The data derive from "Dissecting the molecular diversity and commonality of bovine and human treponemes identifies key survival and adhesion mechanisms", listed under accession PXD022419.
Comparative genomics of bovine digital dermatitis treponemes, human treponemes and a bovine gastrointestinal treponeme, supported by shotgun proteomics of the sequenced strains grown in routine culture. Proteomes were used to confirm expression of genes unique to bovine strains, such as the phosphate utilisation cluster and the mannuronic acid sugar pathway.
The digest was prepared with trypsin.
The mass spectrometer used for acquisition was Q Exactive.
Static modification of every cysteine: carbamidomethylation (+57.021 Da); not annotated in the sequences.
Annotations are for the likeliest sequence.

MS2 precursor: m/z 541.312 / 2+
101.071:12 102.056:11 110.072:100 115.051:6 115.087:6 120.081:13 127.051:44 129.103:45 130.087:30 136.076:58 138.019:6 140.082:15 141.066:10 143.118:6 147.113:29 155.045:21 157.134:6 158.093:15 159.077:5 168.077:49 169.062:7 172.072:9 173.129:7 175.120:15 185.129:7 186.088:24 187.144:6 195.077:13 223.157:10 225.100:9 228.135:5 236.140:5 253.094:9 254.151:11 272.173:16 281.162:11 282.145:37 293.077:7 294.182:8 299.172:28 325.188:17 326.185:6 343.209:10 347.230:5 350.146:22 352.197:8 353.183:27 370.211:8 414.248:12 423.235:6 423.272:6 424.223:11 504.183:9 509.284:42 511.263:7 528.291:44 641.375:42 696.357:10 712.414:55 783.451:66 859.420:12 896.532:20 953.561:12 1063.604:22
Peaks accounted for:
ion	m/z
y1 +R	175.120
y2 +P	272.173
y3 +A	343.209
y4 +A	414.248
y5 +N	528.291
y6 +I	641.375
y7 +A	712.414
y8 +A	783.451
y9 +L	896.532
y10 +G	953.561
b2 +QG	186.088
b3 +L	299.172
b4 +A	370.211
y3-NH3	326.185
y5-NH3	511.263
b2-H2O	168.077
b2-NH3	169.062
b3-H2O	281.162
b3-NH3	282.145
b4-H2O	352.197
b4-NH3	353.183
b5-H2O	423.235
b5-NH3	424.223
a1	101.071
a2	158.093
int(LA-CO)	157.134
int(LA)	185.129
int(IN)	228.135
Match: QGLAAINAAPR [near certain]
Modifications: none
Molecular formula: C46H80N16O14
Share of listed intensity explained: 47%
Protein match: Single-stranded-DNA-specific exonuclease RecJ (HMPREF9195_00541, A0AA87TFT4)
Measured neutral mass: 1080.609 Da
Residues the ladder does not order: none